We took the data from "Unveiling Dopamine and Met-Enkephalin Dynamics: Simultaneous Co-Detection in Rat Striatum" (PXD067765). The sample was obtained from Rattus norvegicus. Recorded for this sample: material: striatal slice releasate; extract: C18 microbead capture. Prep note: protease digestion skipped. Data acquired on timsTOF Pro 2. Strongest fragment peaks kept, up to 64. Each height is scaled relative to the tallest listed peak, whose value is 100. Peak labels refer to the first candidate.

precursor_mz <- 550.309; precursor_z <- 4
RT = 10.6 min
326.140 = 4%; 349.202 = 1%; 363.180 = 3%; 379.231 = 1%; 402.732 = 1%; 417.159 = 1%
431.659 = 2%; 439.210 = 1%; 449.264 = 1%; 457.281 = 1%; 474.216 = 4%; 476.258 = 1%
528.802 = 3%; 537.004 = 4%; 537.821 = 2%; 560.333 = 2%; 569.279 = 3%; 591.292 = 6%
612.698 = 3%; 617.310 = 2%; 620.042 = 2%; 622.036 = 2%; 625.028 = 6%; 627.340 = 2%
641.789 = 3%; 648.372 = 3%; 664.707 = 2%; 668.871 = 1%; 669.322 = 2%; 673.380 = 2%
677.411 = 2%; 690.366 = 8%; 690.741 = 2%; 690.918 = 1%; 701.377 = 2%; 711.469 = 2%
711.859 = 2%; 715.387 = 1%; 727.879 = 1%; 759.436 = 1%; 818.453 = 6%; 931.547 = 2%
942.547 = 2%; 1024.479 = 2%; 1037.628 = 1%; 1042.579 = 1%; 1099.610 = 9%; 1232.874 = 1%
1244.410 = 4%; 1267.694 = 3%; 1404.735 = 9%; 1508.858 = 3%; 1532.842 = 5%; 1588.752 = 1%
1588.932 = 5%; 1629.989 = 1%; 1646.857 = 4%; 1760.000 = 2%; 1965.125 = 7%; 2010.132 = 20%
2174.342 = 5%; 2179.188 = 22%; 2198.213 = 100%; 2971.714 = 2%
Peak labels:
y3 363.18
y5 591.29
y6 690.37
y7 818.45
y8 931.55
y12 1404.74
y13 1532.84
y15 1760.00
y16+++ 625.03
y17 2010.13
b3 326.14
b4 439.21
b11 1267.69
b13 1508.86
b16+++ 612.70
y4-H2O 474.22
y8-H2O++ 457.28
y9-NH3 1042.58
b6-H2O 648.37
precursor++ 1099.61
precursor 2198.21
Candidates:
1) STHIKVKSEEKIKVVEKSE	confident
PTMs: none
Molecular formula: C96H168N26O32
Bond coverage: 10 of 18
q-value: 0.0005
Neutral mass: 2197.207 Da
Order not shown by the fragments: S1-T2, K5-V6, S8-K11, V15-E16, K17-E19